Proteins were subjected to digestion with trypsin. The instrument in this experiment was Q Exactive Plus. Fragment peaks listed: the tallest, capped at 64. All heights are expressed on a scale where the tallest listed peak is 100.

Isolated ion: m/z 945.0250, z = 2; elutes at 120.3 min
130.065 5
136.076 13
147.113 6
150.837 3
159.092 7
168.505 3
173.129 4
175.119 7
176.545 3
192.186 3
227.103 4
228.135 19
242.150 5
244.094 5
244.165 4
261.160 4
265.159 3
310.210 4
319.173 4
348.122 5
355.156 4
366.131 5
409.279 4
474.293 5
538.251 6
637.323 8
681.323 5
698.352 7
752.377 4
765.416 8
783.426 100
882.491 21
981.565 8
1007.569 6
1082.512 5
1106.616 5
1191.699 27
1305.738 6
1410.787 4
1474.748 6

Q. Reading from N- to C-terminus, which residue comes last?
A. Lysine, K.

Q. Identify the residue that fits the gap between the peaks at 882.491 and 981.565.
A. Difference 99.074, in line with valine (V) (residue mass 99.068).

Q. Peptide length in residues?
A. The peptide has 17 residues.

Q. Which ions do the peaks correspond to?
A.
ion	m/z
y1 +K	147.11
y4 +EVV	474.29
y7 +PPD	783.43
y8 +V	882.49
y9 +V	981.57
y11 +PL	1191.70
y12 +N	1305.74
b2 +LN	228.14
b6	698.35
b9 +PLV	1007.57
b10 +V	1106.62
y7-H2O	765.42
b6-NH3	681.32
internal DQ	244.09
internal PLV	310.21
internal PLVV	409.28
internal PPDEV	538.25
internal PPDEVV	637.32

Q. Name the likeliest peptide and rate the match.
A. LNLDQNPLVVPPDEVVK (firm, 99%)

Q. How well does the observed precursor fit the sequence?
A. A theoretical m/z of 945.0226 puts the error at +2.6 ppm.

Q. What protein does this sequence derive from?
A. Plant intracellular Ras-group-related LRR protein 1 (PIRL1, Q9FFJ3), residues 419 to 435 (not unique: other genes encoding it, 3).

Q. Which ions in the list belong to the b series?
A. b2, b6, b9 and b10.